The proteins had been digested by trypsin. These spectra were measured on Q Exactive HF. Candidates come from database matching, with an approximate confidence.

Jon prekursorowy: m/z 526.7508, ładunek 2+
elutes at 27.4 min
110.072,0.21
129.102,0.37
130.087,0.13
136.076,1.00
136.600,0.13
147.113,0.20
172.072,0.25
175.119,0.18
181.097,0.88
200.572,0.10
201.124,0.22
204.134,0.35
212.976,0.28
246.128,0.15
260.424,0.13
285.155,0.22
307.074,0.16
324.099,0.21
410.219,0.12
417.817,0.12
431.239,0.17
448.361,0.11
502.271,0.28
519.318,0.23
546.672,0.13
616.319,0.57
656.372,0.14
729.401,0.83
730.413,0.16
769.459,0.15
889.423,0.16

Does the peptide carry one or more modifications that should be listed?
Yes. To be listed: carbamidomethylation on C2.

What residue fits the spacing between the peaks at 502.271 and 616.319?
The residue mass of asparagine (N) is 114.043, which matches the gap of 114.048.

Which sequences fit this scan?
YC(+57.02)LNAANAR
Estimated probability: 99%

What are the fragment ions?
immonium Y 136.08
y1 175.12
b2 324.10
y4 431.24
y5 502.27
y6 616.32
y7 729.40
y8 889.42

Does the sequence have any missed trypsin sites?
Missed cleavages: none.

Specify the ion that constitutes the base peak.
The ion immonium Y accounts for m/z 136.076: the immonium ion of tyrosine.

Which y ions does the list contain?
y1, y4, y5, y6, y7 and y8.